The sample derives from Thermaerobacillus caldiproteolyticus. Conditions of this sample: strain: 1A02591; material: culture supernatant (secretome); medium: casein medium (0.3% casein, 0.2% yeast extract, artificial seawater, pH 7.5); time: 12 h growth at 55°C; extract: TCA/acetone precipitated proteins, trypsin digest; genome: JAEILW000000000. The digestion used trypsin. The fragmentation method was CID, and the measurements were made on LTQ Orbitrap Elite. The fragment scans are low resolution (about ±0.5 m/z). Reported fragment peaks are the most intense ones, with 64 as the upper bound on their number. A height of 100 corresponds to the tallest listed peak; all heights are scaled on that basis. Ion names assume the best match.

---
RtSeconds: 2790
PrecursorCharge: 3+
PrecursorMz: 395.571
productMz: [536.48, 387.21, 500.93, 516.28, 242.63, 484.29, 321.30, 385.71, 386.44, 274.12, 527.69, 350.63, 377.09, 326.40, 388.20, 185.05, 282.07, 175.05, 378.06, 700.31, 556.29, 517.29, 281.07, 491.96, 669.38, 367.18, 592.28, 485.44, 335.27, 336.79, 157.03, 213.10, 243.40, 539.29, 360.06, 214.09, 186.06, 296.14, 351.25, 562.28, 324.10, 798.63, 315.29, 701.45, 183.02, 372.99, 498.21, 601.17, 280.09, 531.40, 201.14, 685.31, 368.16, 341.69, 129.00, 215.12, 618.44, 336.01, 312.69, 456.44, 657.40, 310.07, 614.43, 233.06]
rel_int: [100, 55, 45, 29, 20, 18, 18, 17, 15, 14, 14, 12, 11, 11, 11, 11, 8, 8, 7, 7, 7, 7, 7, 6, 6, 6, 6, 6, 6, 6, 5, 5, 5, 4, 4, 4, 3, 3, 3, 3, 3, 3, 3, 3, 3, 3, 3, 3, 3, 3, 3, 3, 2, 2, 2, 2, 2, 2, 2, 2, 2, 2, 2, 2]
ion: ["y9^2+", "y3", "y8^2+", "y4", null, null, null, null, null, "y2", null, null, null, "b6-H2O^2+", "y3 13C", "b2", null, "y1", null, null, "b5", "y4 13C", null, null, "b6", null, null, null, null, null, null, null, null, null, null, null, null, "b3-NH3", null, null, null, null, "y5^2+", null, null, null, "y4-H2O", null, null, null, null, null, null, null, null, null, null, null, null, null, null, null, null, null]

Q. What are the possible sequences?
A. IAKENLEIVR (99%)

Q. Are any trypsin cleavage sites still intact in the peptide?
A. Yes, 1: after K3.

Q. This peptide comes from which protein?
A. Threonine--tRNA ligase (thrS, A0A7V9Z478), residues 130 to 139.